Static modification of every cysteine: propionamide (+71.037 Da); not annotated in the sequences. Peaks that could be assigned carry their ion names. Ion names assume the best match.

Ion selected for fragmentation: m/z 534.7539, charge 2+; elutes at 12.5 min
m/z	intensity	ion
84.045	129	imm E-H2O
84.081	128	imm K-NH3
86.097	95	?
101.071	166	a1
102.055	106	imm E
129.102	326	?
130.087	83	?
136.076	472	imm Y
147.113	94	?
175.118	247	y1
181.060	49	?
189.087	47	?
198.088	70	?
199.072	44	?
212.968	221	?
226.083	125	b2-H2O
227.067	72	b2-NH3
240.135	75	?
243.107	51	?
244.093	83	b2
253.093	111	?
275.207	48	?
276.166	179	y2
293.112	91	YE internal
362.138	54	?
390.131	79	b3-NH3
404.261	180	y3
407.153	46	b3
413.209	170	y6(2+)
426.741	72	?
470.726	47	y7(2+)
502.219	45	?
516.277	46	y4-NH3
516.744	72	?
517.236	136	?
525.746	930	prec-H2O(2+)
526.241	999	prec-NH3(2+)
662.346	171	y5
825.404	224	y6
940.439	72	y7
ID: QDYEEKTR 99%
Formula: C44H69N13O18
Theoretical neutral mass: 1067.4884 Da
Error: +4.6 ppm
Bonds covered: 6 of 7
Source protein: Ezrin (EZR, P31976)
Position in protein: 352-359
Organism: Bos taurus
Precursor neutral mass: 1067.493 Da
Cleavage: one end was not made by the enzyme
Residues the ladder does not order: none

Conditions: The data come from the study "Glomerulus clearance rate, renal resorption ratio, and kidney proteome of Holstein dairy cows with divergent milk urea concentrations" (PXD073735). Sample: Bos taurus. The peptides result from digestion with trypsin. Instrument of acquisition: Q Exactive HF.